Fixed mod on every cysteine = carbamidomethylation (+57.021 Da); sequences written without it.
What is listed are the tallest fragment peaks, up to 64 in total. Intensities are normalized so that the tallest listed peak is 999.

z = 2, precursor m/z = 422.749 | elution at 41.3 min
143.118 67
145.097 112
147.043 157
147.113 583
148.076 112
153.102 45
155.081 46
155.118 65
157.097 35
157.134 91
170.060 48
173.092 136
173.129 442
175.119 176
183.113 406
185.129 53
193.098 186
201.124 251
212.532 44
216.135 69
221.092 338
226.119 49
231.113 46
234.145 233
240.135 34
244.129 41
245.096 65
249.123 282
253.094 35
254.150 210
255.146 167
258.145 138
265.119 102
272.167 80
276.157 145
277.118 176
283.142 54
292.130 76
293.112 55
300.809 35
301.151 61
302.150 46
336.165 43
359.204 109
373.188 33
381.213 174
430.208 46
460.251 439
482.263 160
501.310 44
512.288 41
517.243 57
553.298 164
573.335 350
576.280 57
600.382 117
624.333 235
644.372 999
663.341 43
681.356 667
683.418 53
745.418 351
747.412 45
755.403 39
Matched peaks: y1 at 175.119, y3 at 359.204, y4 at 460.251, y6 at 644.372, y7 at 745.418, b2 at 201.124, y2-NH3 at 255.146, b2-H2O at 183.113, b3-H2O at 254.150, a2 at 173.129, int TA-CO at 145.097, int TA-H2O at 155.081, int AL-CO at 157.134, int TA at 173.092, int AL at 185.129
Likeliest peptide: VTALTSPR (confidence 0.99)
Modifications: none | Formula: C36H65N11O12 | Calculated monoisotopic mass: 843.4814 Da | Matched intensity: 40% | Bonds covered: 5 of 7
Probably co-isolated: YGAATFSK/2 at m/z 422.71, with y1 at 147.113, b2 at 221.092, y2 at 234.145, b3 at 292.130, y3 at 381.213, y4 at 482.263, y5 at 553.298, y6 at 624.333, y7 at 681.356

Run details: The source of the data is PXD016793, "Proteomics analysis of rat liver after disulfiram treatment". The sample was taken from Rattus norvegicus. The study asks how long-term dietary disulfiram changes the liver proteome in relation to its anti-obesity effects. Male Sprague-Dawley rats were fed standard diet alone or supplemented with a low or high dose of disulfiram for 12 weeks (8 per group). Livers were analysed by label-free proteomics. The sample: strain: Sprague-Dawley; material: liver; treatment: disulfiram; dose: 100 mg/kg body weight; medium: standard diet; time: 12 weeks. Enzyme: trypsin. The mass spectrometer used was Q Exactive, with HCD as the fragmentation method.